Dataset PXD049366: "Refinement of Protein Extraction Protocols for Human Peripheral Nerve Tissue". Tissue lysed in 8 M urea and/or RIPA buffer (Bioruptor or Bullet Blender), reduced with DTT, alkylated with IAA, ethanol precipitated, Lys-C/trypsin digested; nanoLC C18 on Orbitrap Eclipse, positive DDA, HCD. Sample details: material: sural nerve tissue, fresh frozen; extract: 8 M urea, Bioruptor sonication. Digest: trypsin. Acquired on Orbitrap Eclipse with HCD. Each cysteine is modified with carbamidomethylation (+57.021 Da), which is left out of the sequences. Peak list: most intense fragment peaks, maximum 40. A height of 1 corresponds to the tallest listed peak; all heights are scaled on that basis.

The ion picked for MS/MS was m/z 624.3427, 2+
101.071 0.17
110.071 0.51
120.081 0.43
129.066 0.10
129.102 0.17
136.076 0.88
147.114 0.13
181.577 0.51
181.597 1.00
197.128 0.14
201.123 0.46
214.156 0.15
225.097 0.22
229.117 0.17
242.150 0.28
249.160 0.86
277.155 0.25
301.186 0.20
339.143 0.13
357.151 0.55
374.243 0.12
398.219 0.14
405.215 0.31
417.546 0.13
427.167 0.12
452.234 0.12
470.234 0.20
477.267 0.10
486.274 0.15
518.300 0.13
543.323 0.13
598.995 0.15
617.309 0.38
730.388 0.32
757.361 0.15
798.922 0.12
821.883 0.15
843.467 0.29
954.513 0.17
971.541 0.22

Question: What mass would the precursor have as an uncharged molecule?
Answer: First m/z − 1.00728, then × 2: 1246.671 Da.

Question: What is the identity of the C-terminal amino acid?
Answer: N = asparagine.

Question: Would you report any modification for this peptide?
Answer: None.

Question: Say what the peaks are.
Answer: 357.15: y3 +HSN; 470.23: y4 +L; 617.31: y5 +F; 730.39: y6 +I; 843.47: y7 +I; 971.54: y8 +Q; 486.27: y8++; 277.16: b2 +YL; 405.22: b3 +Q; 518.30: b4 +I; 339.14: y3-H2O; 452.23: y4-H2O; 954.51: y8-NH3; 477.27: y8-H2O++; 249.16: a2; 214.16: internal LQ-CO; 225.10: internal HS; 242.15: internal LQ; 374.24: internal IIF; 398.22: internal FLH; 101.07: imm(Q); 110.07: imm(H); 120.08: imm(F); 136.08: imm(Y)

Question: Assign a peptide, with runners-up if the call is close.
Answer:
  YLQIIFLHSN (confidence 99%)

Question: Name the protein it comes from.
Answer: Asporin (ASPN, Q9BXN1), residues 313 to 322.

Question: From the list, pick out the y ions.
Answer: y3, y4, y5, y6, y7 and y8.